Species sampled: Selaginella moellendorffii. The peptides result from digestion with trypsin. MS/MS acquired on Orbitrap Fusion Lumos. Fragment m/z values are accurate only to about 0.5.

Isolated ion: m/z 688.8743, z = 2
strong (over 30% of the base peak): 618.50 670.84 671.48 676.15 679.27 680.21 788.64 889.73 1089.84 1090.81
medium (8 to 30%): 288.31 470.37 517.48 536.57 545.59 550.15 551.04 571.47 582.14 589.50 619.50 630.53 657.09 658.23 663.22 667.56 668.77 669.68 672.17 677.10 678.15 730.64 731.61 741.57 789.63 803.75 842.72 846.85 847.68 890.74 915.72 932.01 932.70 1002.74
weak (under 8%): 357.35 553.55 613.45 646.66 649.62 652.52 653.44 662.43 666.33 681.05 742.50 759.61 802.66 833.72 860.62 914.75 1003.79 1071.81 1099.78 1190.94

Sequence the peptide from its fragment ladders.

The precursor is at m/z 688.8743, its charge is 2+, and its neutral mass is 1375.734 Da.

We read the y series from the C-terminus, starting from water plus a proton (19.018):
y 517.48: +498.46 = a gap, not read here
y 618.50: +101.02 = T
y 731.61: +113.11 = L/I
y 788.64: +57.03 = G
y 889.73: +101.09 = T
y 1002.74: +113.01 = L/I
y 1089.84: +87.10 = S
y 1190.94: +101.10 = T
The whole peptide (MH+) lies 185.80 above the last y ion, matching W

The b series goes from the N-terminus, and its starting value is a proton (1.007):
b2 288.31: +287.30 = perhaps M + R, or T + W (order unknown)
b 589.50: +301.19 = perhaps D + W (order unknown)
b 646.66: +57.16 = G
b 759.61: +112.95 = L/I
b 860.62: +101.01 = T
From the last b ion to the whole peptide (MH+ - H2O): 498.11 = a gap, not read here

Result: WTSLTGLT(498.46 Da), incomplete where a mass is shown. L stands for leucine or isoleucine, which have the same mass.

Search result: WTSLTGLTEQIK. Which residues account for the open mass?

EQIK weighs 498.280, for the gap of 498.46.
Peptide mass: 1375.735 Da (calculated).

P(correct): 0.99
Assigned peaks: b2 = 288.31, b3-H2O = 357.35, b4-H2O = 470.37, y4 = 517.48, y10-H2O^2+ = 536.57, y10^2+ = 545.59, b5-H2O = 571.47, b5 = 589.50, y5 = 618.50, y5 M+1 = 619.50, b6 = 646.66, precursor-H2O^2+ = 680.21, y6 = 731.61, b7-H2O = 741.57, b7 = 759.61, y7 = 788.64, y7 M+1 = 789.63, b8 = 860.62, y8 = 889.73, y8 M+1 = 890.74, y9 = 1002.74, y9 M+1 = 1003.79, y10-H2O = 1071.81, y10 = 1089.84, y10 M+1 = 1090.81, b10-H2O = 1099.78, y11 = 1190.94